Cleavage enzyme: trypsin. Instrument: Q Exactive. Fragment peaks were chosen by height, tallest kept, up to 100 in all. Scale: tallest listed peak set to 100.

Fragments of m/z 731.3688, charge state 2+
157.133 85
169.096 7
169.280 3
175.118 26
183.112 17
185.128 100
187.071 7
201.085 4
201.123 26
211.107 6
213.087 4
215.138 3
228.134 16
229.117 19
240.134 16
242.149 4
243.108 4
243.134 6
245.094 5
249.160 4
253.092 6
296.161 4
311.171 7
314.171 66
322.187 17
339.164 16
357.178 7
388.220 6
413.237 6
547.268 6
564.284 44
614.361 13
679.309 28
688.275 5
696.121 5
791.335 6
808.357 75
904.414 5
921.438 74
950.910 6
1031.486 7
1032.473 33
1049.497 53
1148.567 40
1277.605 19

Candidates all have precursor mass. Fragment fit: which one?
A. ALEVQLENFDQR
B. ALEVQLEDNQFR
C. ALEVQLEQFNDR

ALEVQLEDNQFR, option B. How many b and y ions does each candidate match? 10 for A, 12 for B and 10 for C.

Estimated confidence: very strong
Ion assignments: 185.128 b2; 157.133 a2; 808.357 y6; 921.438 y7; 314.171 b3; 1049.497 y8; 564.284 y4; 1148.567 y9; 1032.473 y8-NH3; 679.309 y5; 201.123 int EV-CO; 175.118 y1; 1277.605 y10; 229.117 int EV; 322.187 y2; 339.164 int EVQ-H2O; 228.134 int VQ; 357.178 int EVQ; 1031.486 y8-H2O; 211.107 int EV-H2O; 413.237 b4; 791.335 y6-NH3; 243.134 int LE; 904.414 y7-NH3; 243.108 int NQ; 296.161 b3-H2O; 242.149 int QL; 215.138 int LE-CO